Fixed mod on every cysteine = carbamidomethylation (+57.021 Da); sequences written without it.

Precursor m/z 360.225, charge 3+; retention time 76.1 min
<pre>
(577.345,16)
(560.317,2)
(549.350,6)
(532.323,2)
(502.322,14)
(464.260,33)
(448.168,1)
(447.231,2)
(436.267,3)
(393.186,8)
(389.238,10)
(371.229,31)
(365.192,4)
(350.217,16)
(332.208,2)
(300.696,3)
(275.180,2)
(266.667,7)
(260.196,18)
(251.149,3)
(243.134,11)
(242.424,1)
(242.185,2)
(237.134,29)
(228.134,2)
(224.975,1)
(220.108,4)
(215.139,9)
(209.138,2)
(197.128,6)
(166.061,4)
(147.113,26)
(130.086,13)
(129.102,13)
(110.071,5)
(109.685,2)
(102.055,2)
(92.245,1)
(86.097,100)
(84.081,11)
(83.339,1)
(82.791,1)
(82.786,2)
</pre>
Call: VHINILEIK
Certainty: 0.99
Alternative assignments: -
PTMs: none; Cleavages seen: 7 of 8; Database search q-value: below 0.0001; Protein match: Small ribosomal subunit protein uS3 (rpsC, A0ABM5M3U0); Protein's organism: Bacillus atrophaeus
Annotation: 84.08 imm. K-NH3 | 86.10 imm. L/I | 102.06 imm. E | 110.07 imm. H | 129.10 y1-H2O | 130.09 y1-NH3 | 147.11 y1 | 209.14 a2 | 215.14 LE-CO internal | 228.13 IN internal | 237.13 b2 | 242.19 y2-H2O | 243.13 LE internal | 251.15 HI internal | 260.20 y2 | 332.21 b3-H2O | 350.22 b3 | 365.19 HIN internal | 371.23 y3-H2O | 389.24 y3 | 436.27 a4 | 447.23 b4-NH3 | 464.26 b4 | 502.32 y4 | 549.35 a5 | 560.32 b5-NH3 | 577.35 b5

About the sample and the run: The biological source of the sample is Bacillus atrophaeus ATCC 9372. Conditions of this sample: strain: ATCC 9372; material: spores; extract: SDS-PAGE single band, trypsin digest. Enzymatic digestion was performed using trypsin. Spectra from Q Exactive HF.